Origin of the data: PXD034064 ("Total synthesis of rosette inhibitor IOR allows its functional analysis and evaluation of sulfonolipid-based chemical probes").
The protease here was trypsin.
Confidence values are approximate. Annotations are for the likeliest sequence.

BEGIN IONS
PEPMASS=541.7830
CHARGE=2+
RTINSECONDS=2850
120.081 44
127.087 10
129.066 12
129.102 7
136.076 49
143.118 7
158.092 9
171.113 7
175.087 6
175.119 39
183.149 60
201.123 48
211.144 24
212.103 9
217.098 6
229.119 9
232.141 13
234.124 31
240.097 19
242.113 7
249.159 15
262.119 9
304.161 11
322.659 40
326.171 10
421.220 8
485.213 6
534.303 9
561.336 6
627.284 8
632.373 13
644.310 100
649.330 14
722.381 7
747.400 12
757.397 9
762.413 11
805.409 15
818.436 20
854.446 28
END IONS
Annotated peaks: 175.119: y1 +R; 232.141: y2 +G; 644.310: y6; 322.659: y6^2+; 757.397: y7 +L; 854.446: y8 +P; 229.119: b2 +DL; 326.171: b3 +P; 158.092: y1-NH3; 627.284: y6-NH3; 201.123: a2; 183.149: internal LP-CO; 211.144: internal LP; 212.103: internal PN
Assignment: DLPLPNNSGR
Confidence: very strong
Also possible: none
Formula: C45H75N15O16
Explained intensity: 53%
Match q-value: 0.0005
Protein's organism: Salpingoeca rosetta
Neutral mass: 1081.551 Da
Residues whose order the peaks leave open: D1-L2, P5-S8
Further peaks fit a co-eluting peptide: NFADATTLAR, charge 2, m/z 540.28; its peaks: 262.119: b2; 561.336: y5; 632.373: y6; 747.400: y7; 818.436: y8